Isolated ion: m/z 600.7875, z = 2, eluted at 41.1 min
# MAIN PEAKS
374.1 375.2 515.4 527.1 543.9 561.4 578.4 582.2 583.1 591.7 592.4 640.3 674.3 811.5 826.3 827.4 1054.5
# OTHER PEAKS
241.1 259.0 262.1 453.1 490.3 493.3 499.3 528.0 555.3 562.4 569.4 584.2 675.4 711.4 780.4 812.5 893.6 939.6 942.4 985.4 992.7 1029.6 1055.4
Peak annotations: 262.1: y2 +DK; 375.2: y3 +L; 490.3: y4 +D; 561.4: y5 +A; 674.3: y6 +I; 811.5: y7 +H; 942.4: y8 +M; 1029.6: y9 +S; 515.4: y9^2; 543.9: y10^2 +G; 259.0: b3 +[Carbamidomethyl]-GGS; 527.1: b5 +MH; 640.3: b6 +I; 711.4: b7 +A; 826.3: b8 +D; 1054.5: b10 +LD; 241.1: b3-18; 591.7: precursor-18^2; 528.0: b5 M+1; 562.4: y5 M+1; 675.4: y6 M+1; 812.5: y7 M+1; 827.4: b8 M+1; 1055.4: b10 M+1
Match: [Carbamidomethyl]-GGSMHIADLDK [70%]; another sequence or form [30%]

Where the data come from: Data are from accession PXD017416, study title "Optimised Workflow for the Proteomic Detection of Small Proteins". The specimen is from Bacillus subtilis subsp. subtilis str. 168. The sample: strain: 168 trp+; material: cells; extract: trypsin digest; method: LTQ Orbitrap Elite, CID. Digest: trypsin. Note that fragmentation was by CID. Fragment tolerance: 0.5 m/z.